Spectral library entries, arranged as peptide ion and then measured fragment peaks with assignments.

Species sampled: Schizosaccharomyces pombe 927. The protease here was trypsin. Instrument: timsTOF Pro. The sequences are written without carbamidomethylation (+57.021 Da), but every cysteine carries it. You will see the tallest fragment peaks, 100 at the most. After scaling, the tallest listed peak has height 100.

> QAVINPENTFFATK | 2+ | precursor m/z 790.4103
200.100 = 1 <b2>
227.099 = 2
228.136 = 2 <IN internal>
236.134 = 1
274.186 = 6
281.159 = 4 <b3-H2O>
282.141 = 4 <b3-NH3>
284.199 = 2
299.170 = 13 <b3>
301.218 = 1
307.093 = 1
319.199 = 2 <y3>
327.200 = 3
341.153 = 2
341.180 = 2
350.578 = 1
356.192 = 2
359.177 = 1
367.236 = 3
369.193 = 1
369.206 = 1
394.246 = 2 <b4-H2O>
395.226 = 4 <b4-NH3>
412.257 = 5 <b4>
413.206 = 1
428.242 = 1
455.181 = 1
464.248 = 1
466.228 = 1
466.267 = 5 <y4>
481.276 = 5
492.240 = 2
498.219 = 1
508.286 = 4 <b5-H2O>
509.266 = 4 <b5-NH3>
511.321 = 5
526.301 = 7 <b5>
529.234 = 1
571.247 = 4
584.321 = 1
589.257 = 1
613.334 = 6 <y5>
614.260 = 1
632.342 = 3
633.334 = 3
639.318 = 1
640.302 = 1
647.830 = 1
668.274 = 1
685.293 = 2
713.386 = 1
714.381 = 12 <y6>
715.405 = 3
718.560 = 1
733.386 = 2
734.379 = 4 <b7-H2O>
772.395 = 2
772.870 = 1
773.377 = 4
807.364 = 3
811.400 = 2 <y7-NH3>
828.427 = 5 <y7>
830.429 = 1
850.371 = 2
862.418 = 2
887.375 = 2
908.413 = 1
909.407 = 1
919.445 = 6
919.477 = 1
921.420 = 3
939.470 = 1 <y8-H2O>
940.445 = 1 <y8-NH3>
946.434 = 1
950.465 = 3 <b9-NH3>
958.471 = 2
967.477 = 2 <b9>
1018.493 = 1
1022.475 = 2
1036.503 = 1 <y9-H2O>
1037.507 = 3 <y9-NH3>
1054.520 = 100 <y9>
1055.482 = 1
1066.517 = 11
1117.511 = 2
1152.566 = 1
1165.591 = 3
1168.564 = 35 <y10>
1168.601 = 3
1169.525 = 1
1171.569 = 2
1179.542 = 3
1281.651 = 5 <y11>
1282.658 = 7 <y11 iso1>
1293.626 = 3
1375.672 = 2
1380.723 = 6 <y12>
1433.699 = 1 <b13>
1449.712 = 3
1561.802 = 42
Chance of being right: 0.99

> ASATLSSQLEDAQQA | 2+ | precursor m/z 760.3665
239.115 = 18
240.093 = 18
311.135 = 47
312.111 = 36
312.118 = 42
313.149 = 68 <b4-H2O>
315.129 = 35 <DAQ internal>
328.161 = 21 <y3-H2O>
328.187 = 21
329.143 = 41 <y3-NH3>
331.149 = 42
331.158 = 62 <b4>
337.185 = 25
346.170 = 33 <y3>
355.201 = 57
358.167 = 42
373.207 = 28 <SATL internal>
398.241 = 24
399.222 = 18
400.184 = 35 <y4-NH3>
408.148 = 17
408.222 = 47
416.250 = 50 <a5>
417.215 = 17 <y4>
426.234 = 82 <b5-H2O>
429.197 = 28 <LEDA internal>
442.230 = 24
443.190 = 39 <DAQQ internal>
444.172 = 39 <EDAQ internal>
444.245 = 55 <b5>
450.233 = 17
468.207 = 17
468.243 = 29
469.198 = 19
487.215 = 22
495.253 = 52
510.218 = 23
513.265 = 61 <b6-H2O>
515.208 = 26 <y5-NH3>
517.260 = 40
529.300 = 19
531.274 = 93 <b6>
532.241 = 31 <y5>
539.246 = 18
540.233 = 36
545.253 = 43
554.220 = 18
557.256 = 43
565.281 = 24
572.233 = 31
573.245 = 51
574.283 = 38
582.289 = 32
600.295 = 50 <b7-H2O>
616.292 = 27
617.319 = 28
623.315 = 29
635.342 = 26
643.292 = 18
644.249 = 33 <y6-NH3>
644.287 = 46
658.346 = 19
660.288 = 31
661.282 = 38 <y6>
685.314 = 70
695.295 = 24
710.347 = 31
713.310 = 31
718.376 = 22 <a8>
728.356 = 99 <b8-H2O>
731.324 = 48
742.360 = 17
746.368 = 85 <b8>
748.348 = 21
757.331 = 46 <y7-NH3>
771.391 = 23
772.346 = 28
773.353 = 79
823.423 = 24
831.455 = 23 <a9>
841.443 = 31 <b9-H2O>
844.400 = 27
859.378 = 41
859.449 = 93 <b9>
862.438 = 25
874.404 = 21
900.410 = 24
945.446 = 21
969.425 = 23
970.485 = 19 <b10-H2O>
971.489 = 27
972.461 = 26
987.436 = 27
988.495 = 35 <b10>
990.503 = 19
1085.508 = 38 <b11-H2O>
1086.514 = 40 <b11-NH3>
1103.521 = 100 <b11>
1143.589 = 19
1174.563 = 44 <b12>
Chance of being right: 0.99

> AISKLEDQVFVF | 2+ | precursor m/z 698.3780
220.147 = 11
234.156 = 9
244.088 = 7
252.164 = 7
260.156 = 11
290.189 = 8
295.171 = 6
366.153 = 6
374.134 = 6
385.217 = 11
385.769 = 10
398.206 = 7
413.212 = 10
426.203 = 7
427.264 = 7
428.219 = 7
441.706 = 6
472.202 = 16 <EDQV internal>
474.214 = 7
478.616 = 12
478.774 = 17
485.230 = 6
490.288 = 9
491.231 = 7
504.201 = 7
506.249 = 10
513.335 = 9 <b5>
514.214 = 9
521.245 = 15
535.787 = 8
537.261 = 11
552.794 = 8
553.293 = 9
558.266 = 7
562.327 = 14
590.314 = 10
612.400 = 7
615.397 = 6
625.335 = 14
629.304 = 6
634.334 = 9
634.362 = 7
638.316 = 6
642.381 = 30 <b6>
648.338 = 19
651.865 = 8
661.397 = 7
662.844 = 9
664.349 = 8
683.868 = 6
689.313 = 9
689.354 = 11
693.361 = 6
701.353 = 25
705.394 = 23
710.440 = 9
712.405 = 6
724.408 = 7
728.401 = 6
729.635 = 8
732.476 = 8
733.352 = 7
736.355 = 13 <y6-H2O>
737.348 = 8 <y6-NH3>
740.354 = 6
740.404 = 10
757.410 = 33 <b7>
760.422 = 6
772.429 = 7
774.441 = 16
778.904 = 10
801.419 = 15
803.474 = 7
814.402 = 7
826.451 = 8
850.445 = 19
868.449 = 7 <b8-NH3>
885.466 = 100 <b8>
885.502 = 7
887.513 = 8
905.413 = 6
940.497 = 10
947.487 = 12
957.588 = 8
966.520 = 9 <b9-H2O>
967.528 = 10 <b9-NH3>
968.523 = 15
980.467 = 6
984.541 = 77 <b9>
985.466 = 6
986.551 = 7
996.473 = 8
997.535 = 6
1016.456 = 7
1087.608 = 7
1088.727 = 9
1131.590 = 13 <b10>
1176.083 = 6
1219.091 = 7
1296.672 = 23
Chance of being right: 0.99

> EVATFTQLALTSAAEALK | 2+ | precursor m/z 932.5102
229.122 = 8 <b2>
313.166 = 7
319.176 = 8
320.171 = 9
329.180 = 9
331.178 = 13
331.233 = 9 <y3>
355.198 = 13
358.258 = 8
365.177 = 8
383.192 = 61 <b4-H2O>
390.206 = 9
394.178 = 8
395.267 = 10
396.261 = 8
401.198 = 14 <b4>
402.199 = 22
413.186 = 8
438.240 = 8
460.215 = 19
461.275 = 10
475.251 = 8
480.356 = 10
484.253 = 10
485.232 = 11
503.252 = 13
507.302 = 8
508.347 = 9
509.307 = 10
510.275 = 9
512.245 = 22
520.276 = 41 <a5>
523.248 = 8
530.261 = 65 <b5-H2O>
531.317 = 28 <y5>
548.269 = 54 <b5>
549.243 = 8
572.309 = 8
573.287 = 11
589.259 = 9
600.362 = 7
609.282 = 12
612.411 = 9
621.310 = 8
626.322 = 17
627.295 = 15
630.321 = 8
631.310 = 19 <b6-H2O>
637.399 = 13
644.338 = 36
645.308 = 8
649.322 = 22 <b6>
649.340 = 20
654.394 = 9
656.409 = 9
659.376 = 13
666.354 = 12
689.388 = 38 <y7>
690.320 = 8
691.388 = 8
705.424 = 12
723.402 = 8 <y14-H2O++>
724.687 = 8
730.450 = 12
740.435 = 10
742.355 = 9
744.411 = 8
750.473 = 18
759.367 = 22 <b7-H2O>
760.474 = 8
775.436 = 8
778.375 = 8
790.428 = 90 <y8>
790.454 = 13
809.953 = 20 <y16-NH3++>
810.444 = 8
812.301 = 14
818.405 = 8
820.424 = 19
828.463 = 18
829.440 = 11
831.013 = 8
862.476 = 9
872.452 = 27 <b8-H2O>
873.557 = 9
890.467 = 37 <b8>
903.515 = 55 <y9>
916.350 = 12
943.495 = 31 <b9-H2O>
974.550 = 100 <y10>
977.554 = 11
1087.642 = 53 <y11>
1197.685 = 8 <y12-H2O>
1200.683 = 8
1216.711 = 9
1316.742 = 69 <y13>
1317.707 = 8
1847.003 = 34
1863.990 = 30
3733.956 = 20
Chance of being right: 0.99

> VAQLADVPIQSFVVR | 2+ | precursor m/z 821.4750
216.099 = 3 <QS internal>
242.147 = 5
247.190 = 3
254.149 = 4
268.093 = 5
285.117 = 3
299.169 = 19 <b3>
313.193 = 9
327.239 = 3
341.187 = 3
342.205 = 3
345.126 = 3
349.179 = 3
370.168 = 3
384.228 = 3
384.263 = 4 <a4>
385.203 = 4
395.229 = 5 <b4-NH3>
411.183 = 3
412.221 = 5
412.257 = 17 <b4>
416.149 = 3
428.213 = 13 <QLAD internal>
432.210 = 3
438.269 = 3 <VPIQ internal>
442.266 = 3
455.291 = 5
456.242 = 5
456.318 = 8
485.235 = 3
485.261 = 3
491.268 = 3
495.289 = 3
498.291 = 7
499.258 = 6
500.245 = 3
509.261 = 3
510.282 = 3
520.324 = 8 <y4>
521.255 = 3
527.284 = 9
535.300 = 3
545.312 = 4
555.389 = 4
562.207 = 3
562.307 = 3
563.274 = 5
568.576 = 5
582.291 = 3
582.330 = 5
584.302 = 8
586.300 = 3
597.306 = 3
598.320 = 27 <b6>
607.352 = 15 <y5>
608.314 = 5
623.383 = 3
626.341 = 5
626.363 = 4
629.306 = 3
638.334 = 3
652.365 = 7
654.360 = 4
658.153 = 3
669.392 = 4 <a7>
669.814 = 4
672.372 = 4 <PIQSFV internal>
673.376 = 5
680.357 = 5 <b7-NH3>
683.827 = 3
697.389 = 15 <b7>
701.192 = 4
727.910 = 3 <y13-NH3++>
735.419 = 13 <y6>
736.916 = 5
761.209 = 23
761.231 = 11
768.494 = 6
773.870 = 3
798.974 = 3
803.454 = 3
808.441 = 6
812.414 = 3
823.276 = 6
823.378 = 3
849.396 = 3
865.455 = 3
936.479 = 3
945.518 = 6
945.551 = 100 <y8>
1044.615 = 6 <y9>
1045.636 = 6
1049.572 = 3
1051.581 = 3
1094.560 = 3
1159.644 = 17 <y10>
1160.618 = 3
1230.687 = 18 <y11>
1230.724 = 3
1641.934 = 7 <parent>
Chance of being right: 0.99